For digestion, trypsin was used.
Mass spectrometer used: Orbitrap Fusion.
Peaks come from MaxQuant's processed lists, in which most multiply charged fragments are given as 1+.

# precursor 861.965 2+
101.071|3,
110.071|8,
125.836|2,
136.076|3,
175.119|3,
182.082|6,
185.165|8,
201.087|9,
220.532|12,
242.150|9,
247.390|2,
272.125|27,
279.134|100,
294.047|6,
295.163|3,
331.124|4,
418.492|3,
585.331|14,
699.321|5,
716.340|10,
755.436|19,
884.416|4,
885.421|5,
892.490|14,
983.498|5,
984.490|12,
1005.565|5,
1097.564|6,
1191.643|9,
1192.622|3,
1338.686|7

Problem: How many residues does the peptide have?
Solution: The peptide is 16 residues long.

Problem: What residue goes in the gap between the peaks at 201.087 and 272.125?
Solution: The two peaks differ by 71.038; this matches alanine (A), residue mass 71.037.

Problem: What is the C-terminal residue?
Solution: R, that is, arginine.

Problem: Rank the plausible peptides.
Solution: AEALFGELHGLPLAER
How sure: 0.99

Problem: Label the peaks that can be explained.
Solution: imm(H) (110.071), y1 (175.119), b2 (201.087), b3 (272.125), y5 (585.331), y7 (755.436), y8 (892.490), y9 (1005.565), y11 (1191.643), y12 (1338.686)

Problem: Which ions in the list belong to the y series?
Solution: y1, y5, y7, y8, y9, y11 and y12.

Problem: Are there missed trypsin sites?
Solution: The peptide contains none.

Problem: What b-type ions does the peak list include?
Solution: b2 and b3.

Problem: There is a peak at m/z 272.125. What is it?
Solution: The peak at m/z 272.125 comes from b3, that is, the first 3 residues (AEA), charge 1+.